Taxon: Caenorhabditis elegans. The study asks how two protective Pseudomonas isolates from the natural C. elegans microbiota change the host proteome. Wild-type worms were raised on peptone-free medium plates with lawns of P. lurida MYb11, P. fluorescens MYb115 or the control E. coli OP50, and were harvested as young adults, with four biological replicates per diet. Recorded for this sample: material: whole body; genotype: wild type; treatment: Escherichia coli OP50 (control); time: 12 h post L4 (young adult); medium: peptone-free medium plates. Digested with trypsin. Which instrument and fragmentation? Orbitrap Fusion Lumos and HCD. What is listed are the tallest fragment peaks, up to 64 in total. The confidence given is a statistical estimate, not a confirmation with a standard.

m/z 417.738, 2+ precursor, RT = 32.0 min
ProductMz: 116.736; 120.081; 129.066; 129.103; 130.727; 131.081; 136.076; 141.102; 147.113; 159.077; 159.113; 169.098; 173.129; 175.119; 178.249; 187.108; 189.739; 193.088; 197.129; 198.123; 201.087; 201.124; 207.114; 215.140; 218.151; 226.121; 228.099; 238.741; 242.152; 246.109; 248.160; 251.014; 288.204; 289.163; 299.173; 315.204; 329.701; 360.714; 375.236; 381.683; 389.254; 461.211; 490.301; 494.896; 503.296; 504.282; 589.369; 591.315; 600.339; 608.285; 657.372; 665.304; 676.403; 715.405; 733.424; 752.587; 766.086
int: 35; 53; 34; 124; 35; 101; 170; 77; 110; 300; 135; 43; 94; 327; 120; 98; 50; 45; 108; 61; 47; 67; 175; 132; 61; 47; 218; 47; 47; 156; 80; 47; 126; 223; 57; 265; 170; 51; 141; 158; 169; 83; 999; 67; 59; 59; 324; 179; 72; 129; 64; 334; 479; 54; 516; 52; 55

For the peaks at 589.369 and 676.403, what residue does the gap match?
The match is serine (S): gap 87.034, residue mass 87.032.

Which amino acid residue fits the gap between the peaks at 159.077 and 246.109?
Observed 87.032, residue mass 87.032, matched to serine (S).

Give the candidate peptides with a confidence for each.
TGSVTTLR
Certainty: very high

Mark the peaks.
mz,ion
490.301,y4
733.424,y7
676.403,y6
175.119,y1
589.369,y5
159.077,b2
228.099,b3-H2O
329.701,y6-H2O(2+)
389.254,y3
246.109,b3
159.113,int. SV-CO
215.140,int. TL
288.204,y2
197.129,int. TL-H2O
131.081,a2
187.108,int. SV
173.129,int. VT-CO
201.124,int. VT
715.405,y7-H2O
169.098,int. SV-H2O

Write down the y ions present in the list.
y1, y2, y3, y4, y5, y6 and y7.

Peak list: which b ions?
b2 and b3.